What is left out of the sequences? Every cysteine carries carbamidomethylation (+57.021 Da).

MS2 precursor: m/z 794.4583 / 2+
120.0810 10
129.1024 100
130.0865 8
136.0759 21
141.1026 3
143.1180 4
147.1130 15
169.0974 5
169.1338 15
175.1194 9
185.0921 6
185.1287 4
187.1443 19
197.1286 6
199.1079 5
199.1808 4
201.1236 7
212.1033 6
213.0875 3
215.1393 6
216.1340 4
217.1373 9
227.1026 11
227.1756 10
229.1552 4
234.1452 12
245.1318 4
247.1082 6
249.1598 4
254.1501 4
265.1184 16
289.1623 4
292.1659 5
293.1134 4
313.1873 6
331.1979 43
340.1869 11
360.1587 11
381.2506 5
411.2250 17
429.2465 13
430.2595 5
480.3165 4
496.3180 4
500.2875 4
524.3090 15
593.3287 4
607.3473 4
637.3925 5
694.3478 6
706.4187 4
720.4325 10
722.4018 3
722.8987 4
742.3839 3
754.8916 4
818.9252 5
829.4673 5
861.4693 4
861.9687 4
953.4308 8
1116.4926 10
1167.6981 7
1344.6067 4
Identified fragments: 129.1024 is y1-H2O, 130.0865 is y1-NH3, 136.0759 is imm Y, 147.1130 is y1, 216.1340 is y2-H2O, 234.1452 is y2, 265.1184 is a2, 293.1134 is b2, 313.1873 is y3-H2O, 331.1979 is y3, 340.1869 is internal PEI, 411.2250 is internal PEIA, 524.3090 is internal PEIAI, 637.3925 is internal PEIAIL, 742.3839 is b6-H2O, 1167.6981 is y11
What it could be:
  EYKPEIAILTVPSK [very likely]
Modifications: none | Formula: C74H122N16O22 | Calculated mass: 1586.8920 Da | Precursor error: +6.3 ppm | Share of listed intensity explained: 49% | Backbone bonds with an ion: 5 of 13 | Residues whose order the peaks leave open: E1-Y2, P4-V11
Further peaks fit a co-eluting peptide: IMDIYSGDIYENR, 2+, precursor 794.87. Ions: 175.1194 is y1, 245.1318 is b2, 289.1623 is y2, 360.1587 is b3, 694.3478 is y5, 953.4308 is y8, 1116.4926 is y9, 1344.6067 is y11

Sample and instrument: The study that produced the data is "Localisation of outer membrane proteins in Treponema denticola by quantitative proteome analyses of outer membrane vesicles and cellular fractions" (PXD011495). This one is from Treponema denticola ATCC 35405. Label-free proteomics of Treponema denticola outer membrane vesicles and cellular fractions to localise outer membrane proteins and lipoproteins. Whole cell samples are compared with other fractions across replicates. Sample details: strain: ATCC 35405. enzyme=trypsin. Fragment spectra were generated by HCD and measured on Q Exactive.